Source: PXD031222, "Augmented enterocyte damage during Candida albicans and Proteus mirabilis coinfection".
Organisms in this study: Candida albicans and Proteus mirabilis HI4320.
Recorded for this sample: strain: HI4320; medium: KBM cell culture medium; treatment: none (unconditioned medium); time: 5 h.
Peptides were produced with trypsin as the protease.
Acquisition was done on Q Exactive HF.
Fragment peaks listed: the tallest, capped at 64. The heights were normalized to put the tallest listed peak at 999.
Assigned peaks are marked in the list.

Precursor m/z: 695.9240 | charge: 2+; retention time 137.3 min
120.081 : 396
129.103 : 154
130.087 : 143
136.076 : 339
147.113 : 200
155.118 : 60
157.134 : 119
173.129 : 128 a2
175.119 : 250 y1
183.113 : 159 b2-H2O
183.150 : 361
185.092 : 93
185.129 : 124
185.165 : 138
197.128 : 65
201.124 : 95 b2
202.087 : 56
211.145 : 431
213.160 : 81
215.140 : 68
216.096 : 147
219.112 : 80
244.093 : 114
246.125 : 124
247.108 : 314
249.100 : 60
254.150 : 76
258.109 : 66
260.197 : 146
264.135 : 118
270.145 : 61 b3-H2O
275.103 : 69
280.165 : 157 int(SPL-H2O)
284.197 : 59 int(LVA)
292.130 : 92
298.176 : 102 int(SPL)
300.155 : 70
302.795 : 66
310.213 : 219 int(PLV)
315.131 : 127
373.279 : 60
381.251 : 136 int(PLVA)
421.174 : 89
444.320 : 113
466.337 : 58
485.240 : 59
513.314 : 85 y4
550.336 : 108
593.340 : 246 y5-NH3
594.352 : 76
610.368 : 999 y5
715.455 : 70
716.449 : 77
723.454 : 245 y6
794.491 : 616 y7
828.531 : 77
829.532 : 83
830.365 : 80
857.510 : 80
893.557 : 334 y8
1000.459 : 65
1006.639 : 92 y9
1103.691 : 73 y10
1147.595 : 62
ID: ISSPLVALPPLQR
Reliability: 0.99
Modified residues: none
Theoretical neutral mass: 1389.8344 Da
Error: -0.7 ppm
Explained intensity: 42%
Cleavages seen: 9 of 12
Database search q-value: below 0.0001
Protein: Chaperone protein PmfD (pmfD, P53520)
Protein positions: 71-83
Observed mass: 1389.833 Da
Probably co-isolated: QYEINEAVALLK, charge 2, m/z 695.88; its peaks: y1 147.113, y2 260.197, b2 292.130, y3 373.279, b3 421.174, y4 444.320, y8 857.510